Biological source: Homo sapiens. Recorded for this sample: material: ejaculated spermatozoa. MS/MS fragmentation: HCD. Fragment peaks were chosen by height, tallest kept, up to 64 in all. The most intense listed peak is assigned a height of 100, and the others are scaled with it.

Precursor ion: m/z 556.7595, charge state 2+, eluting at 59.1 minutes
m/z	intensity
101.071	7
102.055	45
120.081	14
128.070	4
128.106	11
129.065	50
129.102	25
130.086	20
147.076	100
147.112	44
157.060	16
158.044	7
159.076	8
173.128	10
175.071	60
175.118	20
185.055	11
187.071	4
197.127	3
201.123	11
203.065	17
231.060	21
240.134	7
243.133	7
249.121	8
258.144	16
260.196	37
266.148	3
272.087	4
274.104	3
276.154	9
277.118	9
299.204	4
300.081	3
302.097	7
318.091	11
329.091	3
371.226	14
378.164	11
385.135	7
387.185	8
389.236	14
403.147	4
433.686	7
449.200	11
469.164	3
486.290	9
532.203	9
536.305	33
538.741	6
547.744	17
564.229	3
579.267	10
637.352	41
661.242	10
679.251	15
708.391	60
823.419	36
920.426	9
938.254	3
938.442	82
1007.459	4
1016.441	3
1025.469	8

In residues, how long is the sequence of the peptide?
Length: 10 residues.

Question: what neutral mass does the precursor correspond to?
The neutral mass is 1111.504 Da, from (m/z − 1.00728) × 2.

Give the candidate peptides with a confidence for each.
SSN(deam)DATFEIK
Confidence in the match: 0.99

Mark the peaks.
y1 147.11, y2 260.20, y3 389.24, y4 536.31, y5 637.35, y6 708.39, y7 823.42, y8 938.44, y9 1025.47, b2 175.07, y1-18 129.10, y1-17 130.09, y3-18 371.23, y8-18 920.43, y9-18 1007.46, b2-18 157.06, b3-18 272.09, a2 147.08, internal DA-28 159.08, internal SN(deam)-18 185.06, internal DA 187.07, internal SN(deam) 203.07, internal N(deam)D 231.06, internal EI 243.13, internal TF 249.12, internal FE 277.12, internal SN(deam)D-18 300.08, internal N(deam)DA 302.10, internal SN(deam)D 318.09, internal TFE 378.16, internal N(deam)DAT 403.15, internal ATFE 449.20, Imm-E 102.06, Imm-F 120.08

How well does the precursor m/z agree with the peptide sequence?
A theoretical m/z of 556.7589 puts the error at +1.0 ppm.

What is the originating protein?
Pyruvate dehydrogenase E1 component subunit alpha, testis-specific form, mitochondrial (PDHA2, P29803), residues 28 to 37.

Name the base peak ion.
For m/z 147.076, the assignment is a2: the first 2 residues (SS), charge 1+, minus CO.